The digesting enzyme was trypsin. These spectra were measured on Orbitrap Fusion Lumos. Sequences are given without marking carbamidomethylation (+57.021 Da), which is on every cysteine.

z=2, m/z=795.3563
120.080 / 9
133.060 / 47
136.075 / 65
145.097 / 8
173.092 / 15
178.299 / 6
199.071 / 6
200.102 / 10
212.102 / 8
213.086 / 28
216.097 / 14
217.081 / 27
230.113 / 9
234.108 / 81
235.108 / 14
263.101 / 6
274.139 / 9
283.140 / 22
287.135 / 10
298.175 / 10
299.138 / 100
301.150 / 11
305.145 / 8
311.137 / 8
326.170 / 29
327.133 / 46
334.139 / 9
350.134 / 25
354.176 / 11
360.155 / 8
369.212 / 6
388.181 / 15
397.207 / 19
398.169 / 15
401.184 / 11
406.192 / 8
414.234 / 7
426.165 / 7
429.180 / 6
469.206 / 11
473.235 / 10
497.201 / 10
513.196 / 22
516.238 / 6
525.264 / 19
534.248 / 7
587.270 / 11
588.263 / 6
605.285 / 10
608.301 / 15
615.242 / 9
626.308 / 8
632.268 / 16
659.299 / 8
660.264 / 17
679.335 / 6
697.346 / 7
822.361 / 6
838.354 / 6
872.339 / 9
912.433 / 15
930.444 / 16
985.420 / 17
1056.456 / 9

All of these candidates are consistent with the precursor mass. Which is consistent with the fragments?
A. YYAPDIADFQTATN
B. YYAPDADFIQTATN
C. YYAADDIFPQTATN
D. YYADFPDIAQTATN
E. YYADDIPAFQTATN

The answer is YYADFPDIAQTATN, option D. Matched b and y ions by option: 8 for A, 8 for B, 9 for C, 14 for D and 10 for E.

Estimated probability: 99%
Peak annotations: imm. F (120.080), y1 (133.060), imm. Y (136.075), TA-CO internal (145.097), TA internal (173.092), AQ internal (200.102), QT-H2O internal (212.102), PD internal (213.086), y2-H2O (216.097), y2-NH3 (217.081), QT internal (230.113), y2 (234.108), YA internal (235.108), DF internal (263.101), TAT internal (274.139), AQT-H2O internal (283.140), y3-H2O (287.135), a2 (299.138), AQT internal (301.150), y3 (305.145), PDI internal (326.170), b2 (327.133), ADF internal (334.139), YAD internal (350.134), DFP internal (360.155), y4-H2O (388.181), PDIA internal (397.207), b3 (398.169), y4 (406.192), IAQT internal (414.234), FPDI internal (473.235), YADF internal (497.201), b4 (513.196), y5-H2O (516.238), PDIAQ internal (525.264), y5 (534.248), y6-H2O (587.270), y6-NH3 (588.263), y6 (605.285), PDIAQT internal (626.308), a5 (632.268), b5 (660.264), b7 (872.339), y9-H2O (912.433), y9 (930.444), b8 (985.420), b9 (1056.456)